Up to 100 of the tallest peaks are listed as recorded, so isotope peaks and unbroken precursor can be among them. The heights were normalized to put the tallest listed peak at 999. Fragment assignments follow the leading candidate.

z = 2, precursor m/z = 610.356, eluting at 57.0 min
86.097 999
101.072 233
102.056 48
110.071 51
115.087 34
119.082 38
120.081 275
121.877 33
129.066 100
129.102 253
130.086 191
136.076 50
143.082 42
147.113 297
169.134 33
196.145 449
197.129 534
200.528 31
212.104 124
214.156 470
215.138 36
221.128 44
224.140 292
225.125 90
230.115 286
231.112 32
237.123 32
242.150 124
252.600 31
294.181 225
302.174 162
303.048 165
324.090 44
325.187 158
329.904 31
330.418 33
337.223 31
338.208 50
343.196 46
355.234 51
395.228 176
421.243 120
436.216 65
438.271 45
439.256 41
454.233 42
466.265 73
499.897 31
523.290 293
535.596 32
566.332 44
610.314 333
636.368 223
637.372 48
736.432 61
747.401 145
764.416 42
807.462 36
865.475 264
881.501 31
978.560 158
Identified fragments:
L/I immonium 86.097
LT-H2O internal 197.129
a2 214.156
y1 147.113
y5 523.290
b2-H2O 224.140
TQ internal 230.115
F immonium 120.081
y8 865.475
y1-H2O 129.102
a1 101.072
y2 294.181
y6 636.368
y1-NH3 130.086
y3 395.228
LTQ-H2O internal 325.187
y9 978.560
y7-NH3 747.401
TQ-H2O internal 212.104
b2 242.150
GA internal 129.066
b2-NH3 225.125
y4 466.265
b7-H2O 736.432
b3 355.234
b3-NH3 338.208
y6 13C 637.372
LTQ internal 343.196
b4-H2O 438.271
b5-H2O 566.332
y7 764.416
b4-NH3 439.256
b8-H2O 807.462
LT internal 215.138
b3-H2O 337.223
Match: QLLTQLGATFK
Estimated probability: 99%
Elemental formula: C56H94N14O16 | Neutral mass: 1218.697 Da | Order not shown by the fragments: Q1-L2

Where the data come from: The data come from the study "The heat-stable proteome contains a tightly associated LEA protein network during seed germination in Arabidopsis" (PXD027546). The analysed material came from Arabidopsis thaliana. Heat-stable protein fraction (95 °C, 10 min); filter-aided urea digestion with trypsin/Lys-C; C18 desalting; nanoLC on a PepMap C18 25 cm column with a 120 min gradient; Q Exactive HF, data-dependent top-10 positive-mode acquisition. Recorded for this sample: strain: Col-0; genotype: wild type; extract: heat-stable protein fraction. Protease: trypsin. The instrument was Q Exactive HF, and the fragmentation method was HCD.